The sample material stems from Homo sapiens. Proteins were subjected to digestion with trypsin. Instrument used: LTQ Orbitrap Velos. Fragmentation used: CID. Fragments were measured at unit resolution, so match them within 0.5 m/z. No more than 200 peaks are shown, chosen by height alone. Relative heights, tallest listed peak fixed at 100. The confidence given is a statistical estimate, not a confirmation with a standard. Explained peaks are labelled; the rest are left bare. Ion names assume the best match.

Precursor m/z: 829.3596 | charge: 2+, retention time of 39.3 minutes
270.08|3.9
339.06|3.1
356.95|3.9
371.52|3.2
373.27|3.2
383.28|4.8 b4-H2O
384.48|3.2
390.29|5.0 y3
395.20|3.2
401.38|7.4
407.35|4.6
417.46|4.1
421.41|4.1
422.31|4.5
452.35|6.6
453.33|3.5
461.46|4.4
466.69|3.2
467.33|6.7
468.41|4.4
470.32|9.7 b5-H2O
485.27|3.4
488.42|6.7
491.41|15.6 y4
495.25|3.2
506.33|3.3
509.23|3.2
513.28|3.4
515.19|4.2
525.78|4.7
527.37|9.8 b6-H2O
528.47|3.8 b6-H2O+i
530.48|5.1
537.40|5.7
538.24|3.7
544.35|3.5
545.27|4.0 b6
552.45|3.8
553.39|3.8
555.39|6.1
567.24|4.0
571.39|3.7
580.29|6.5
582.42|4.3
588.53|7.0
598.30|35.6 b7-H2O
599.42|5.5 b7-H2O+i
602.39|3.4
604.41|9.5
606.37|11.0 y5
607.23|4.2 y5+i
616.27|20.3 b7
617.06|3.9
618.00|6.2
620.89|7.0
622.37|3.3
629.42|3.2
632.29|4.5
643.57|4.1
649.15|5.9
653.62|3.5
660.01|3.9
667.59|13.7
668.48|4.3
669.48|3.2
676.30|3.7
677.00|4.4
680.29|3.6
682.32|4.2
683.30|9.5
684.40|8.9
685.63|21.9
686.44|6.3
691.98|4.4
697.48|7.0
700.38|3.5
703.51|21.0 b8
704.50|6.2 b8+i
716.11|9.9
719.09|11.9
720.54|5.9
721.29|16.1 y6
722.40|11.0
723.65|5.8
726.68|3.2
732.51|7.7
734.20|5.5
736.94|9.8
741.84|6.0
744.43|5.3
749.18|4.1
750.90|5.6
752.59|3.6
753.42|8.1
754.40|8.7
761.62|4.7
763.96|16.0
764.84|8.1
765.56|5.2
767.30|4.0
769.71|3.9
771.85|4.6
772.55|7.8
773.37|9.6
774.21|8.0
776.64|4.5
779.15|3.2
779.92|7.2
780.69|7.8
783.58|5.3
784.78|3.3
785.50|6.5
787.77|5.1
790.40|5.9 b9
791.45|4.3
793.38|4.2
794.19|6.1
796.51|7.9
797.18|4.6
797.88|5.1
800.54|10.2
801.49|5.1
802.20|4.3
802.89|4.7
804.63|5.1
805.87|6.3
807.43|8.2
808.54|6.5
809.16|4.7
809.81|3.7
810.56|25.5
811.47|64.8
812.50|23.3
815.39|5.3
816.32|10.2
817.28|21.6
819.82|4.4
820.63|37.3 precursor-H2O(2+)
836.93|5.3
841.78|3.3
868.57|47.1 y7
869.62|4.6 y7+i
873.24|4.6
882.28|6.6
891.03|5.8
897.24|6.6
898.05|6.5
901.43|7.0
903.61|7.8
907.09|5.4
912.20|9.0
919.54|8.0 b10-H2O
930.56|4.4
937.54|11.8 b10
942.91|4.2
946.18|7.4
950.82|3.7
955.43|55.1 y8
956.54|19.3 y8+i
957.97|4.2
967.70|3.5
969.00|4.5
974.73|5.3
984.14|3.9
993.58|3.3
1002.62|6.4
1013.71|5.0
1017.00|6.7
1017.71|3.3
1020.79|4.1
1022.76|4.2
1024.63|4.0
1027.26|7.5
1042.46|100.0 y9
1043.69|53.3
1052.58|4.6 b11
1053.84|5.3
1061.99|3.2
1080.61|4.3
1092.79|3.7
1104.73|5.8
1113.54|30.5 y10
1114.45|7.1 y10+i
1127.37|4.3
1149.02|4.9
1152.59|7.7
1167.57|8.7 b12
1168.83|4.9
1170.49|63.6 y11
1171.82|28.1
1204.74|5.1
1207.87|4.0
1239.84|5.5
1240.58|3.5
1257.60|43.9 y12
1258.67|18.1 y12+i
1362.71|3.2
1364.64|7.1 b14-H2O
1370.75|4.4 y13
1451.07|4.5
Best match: GTELSGASSFDDTNEK, confident, 99%
PTMs: none | Formula: C67H104N18O31 | Calculated mass: 1656.7115 Da | Share of listed intensity explained: 37% | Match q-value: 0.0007 | From protein: Zinc finger BED domain-containing protein 4 (ZBED4, O75132) | Position in protein: 632-647 | Precursor neutral mass: 1656.705 Da | Stretches of unproven order: G1-E3, N14-K16